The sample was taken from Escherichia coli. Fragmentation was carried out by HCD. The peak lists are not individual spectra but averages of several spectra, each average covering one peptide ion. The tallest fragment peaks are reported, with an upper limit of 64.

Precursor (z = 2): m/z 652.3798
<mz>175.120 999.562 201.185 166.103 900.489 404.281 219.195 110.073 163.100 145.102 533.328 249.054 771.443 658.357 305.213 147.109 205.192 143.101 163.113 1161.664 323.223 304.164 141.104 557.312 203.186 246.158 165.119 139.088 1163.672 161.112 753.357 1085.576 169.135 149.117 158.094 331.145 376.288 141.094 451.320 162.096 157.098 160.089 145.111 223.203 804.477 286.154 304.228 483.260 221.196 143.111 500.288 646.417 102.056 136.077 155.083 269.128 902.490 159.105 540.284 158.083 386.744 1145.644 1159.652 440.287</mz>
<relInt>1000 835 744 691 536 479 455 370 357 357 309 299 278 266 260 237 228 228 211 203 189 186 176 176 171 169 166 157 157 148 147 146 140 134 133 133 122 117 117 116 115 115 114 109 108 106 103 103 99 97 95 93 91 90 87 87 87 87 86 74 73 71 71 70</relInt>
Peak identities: 175.120 = y1 +R; 304.164 = y2 +E; 500.288 = y4 +PV; 557.312 = y5 +G; 658.357 = y6 +T; 771.443 = y7 +I; 900.489 = y8 +E; 404.281 = b1 +[iTRAQ8plex]-V; 533.328 = b2 +E; 646.417 = b3 +I; 804.477 = b5 +TG; 158.094 = y1-NH3; 286.154 = y2-H2O; 483.260 = y4-NH3; 540.284 = y5-NH3; 376.288 = a1; 102.056 = imm(E); 305.213 = cleaved tag
Putative IDs:
* [iTRAQ8plex]-VEITGPVER, 0.99
Mods: an iTRAQ 8-plex tag on the N-terminus | Molecular formula: C50[13C]7H98N15[15N]O18 | Calculated mass: 1302.7450 Da | Matched intensity: 33% | Protein: Malate synthase A (aceB, P08997) | Location: 92-100 | Organism: Escherichia coli | Order taken from the database: P6-V7